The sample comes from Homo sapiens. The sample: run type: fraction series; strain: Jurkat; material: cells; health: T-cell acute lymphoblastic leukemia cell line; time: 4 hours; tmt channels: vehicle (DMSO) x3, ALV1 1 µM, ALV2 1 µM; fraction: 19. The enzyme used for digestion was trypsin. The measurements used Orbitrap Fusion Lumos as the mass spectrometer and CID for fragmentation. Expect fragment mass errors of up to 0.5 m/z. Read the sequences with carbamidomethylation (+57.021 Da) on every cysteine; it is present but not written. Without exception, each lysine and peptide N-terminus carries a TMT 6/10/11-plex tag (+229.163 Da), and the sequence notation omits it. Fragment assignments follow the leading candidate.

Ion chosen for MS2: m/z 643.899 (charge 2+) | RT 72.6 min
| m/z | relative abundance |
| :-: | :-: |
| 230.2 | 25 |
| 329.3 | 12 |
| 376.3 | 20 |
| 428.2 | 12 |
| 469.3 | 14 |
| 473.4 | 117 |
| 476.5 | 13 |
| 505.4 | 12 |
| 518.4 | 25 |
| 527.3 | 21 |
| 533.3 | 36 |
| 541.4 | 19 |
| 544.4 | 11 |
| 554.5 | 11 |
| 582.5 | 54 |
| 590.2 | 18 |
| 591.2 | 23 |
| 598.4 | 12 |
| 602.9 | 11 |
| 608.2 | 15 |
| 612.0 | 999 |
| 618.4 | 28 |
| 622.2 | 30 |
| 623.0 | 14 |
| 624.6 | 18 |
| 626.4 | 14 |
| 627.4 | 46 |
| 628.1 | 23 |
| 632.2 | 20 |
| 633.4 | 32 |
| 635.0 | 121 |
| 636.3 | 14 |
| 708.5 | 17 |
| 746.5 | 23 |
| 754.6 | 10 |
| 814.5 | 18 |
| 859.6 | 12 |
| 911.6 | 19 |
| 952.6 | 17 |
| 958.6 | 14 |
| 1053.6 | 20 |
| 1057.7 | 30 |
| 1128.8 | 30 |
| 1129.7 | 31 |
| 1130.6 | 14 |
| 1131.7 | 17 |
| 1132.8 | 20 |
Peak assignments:
376.3 y1
473.4 y2
533.3 b3
527.3 y3-NH3
618.4 a4
635.0 precursor-H2O++
Peptide: VGM[Oxidation]IPAPK
How sure: near certain
Mods: oxidation on M3
Theoretical neutral mass: 1285.7834 Da
Bonds covered: 3 of 7
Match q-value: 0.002
Species: Homo sapiens
Order taken from the database: V1-M3, I4-A6